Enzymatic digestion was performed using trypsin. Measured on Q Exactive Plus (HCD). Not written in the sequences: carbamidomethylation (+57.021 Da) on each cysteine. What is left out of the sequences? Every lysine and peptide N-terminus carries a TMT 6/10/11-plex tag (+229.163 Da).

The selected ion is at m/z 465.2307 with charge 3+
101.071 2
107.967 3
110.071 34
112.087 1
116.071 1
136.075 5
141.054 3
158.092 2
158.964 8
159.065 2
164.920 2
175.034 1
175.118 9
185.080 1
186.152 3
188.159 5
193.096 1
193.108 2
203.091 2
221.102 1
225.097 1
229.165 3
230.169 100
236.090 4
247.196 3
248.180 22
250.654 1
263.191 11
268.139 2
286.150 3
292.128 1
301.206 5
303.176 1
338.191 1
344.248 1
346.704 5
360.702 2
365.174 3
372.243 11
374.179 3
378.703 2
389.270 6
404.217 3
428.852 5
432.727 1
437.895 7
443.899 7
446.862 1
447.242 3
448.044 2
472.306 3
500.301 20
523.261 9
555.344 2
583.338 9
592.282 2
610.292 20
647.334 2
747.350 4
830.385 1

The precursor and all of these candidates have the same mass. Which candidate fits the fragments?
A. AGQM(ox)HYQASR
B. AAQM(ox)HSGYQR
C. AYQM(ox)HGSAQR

Result: B, AAQM(ox)HSGYQR.

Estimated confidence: very strong
Annotated peaks:
* 175.118 = y1
* 303.176 = y2
* 523.261 = y4
* 610.292 = y5
* 747.350 = y6
* 374.179 = y6++
* 301.206 = b1
* 372.243 = b2
* 500.301 = b3
* 647.334 = b4
* 158.092 = y1-NH3
* 286.150 = y2-NH3
* 592.282 = y5-H2O
* 365.174 = y6-H2O++
* 830.385 = y7-CH4SO
* 583.338 = b4-CH4SO
* 344.248 = a2
* 472.306 = a3
* 443.899 = precursor-CH4SO+++
* 101.071 = immonium Q
* 110.071 = immonium H
* 112.087 = immonium R-NH3
* 136.075 = immonium Y
* 230.169 = intact tag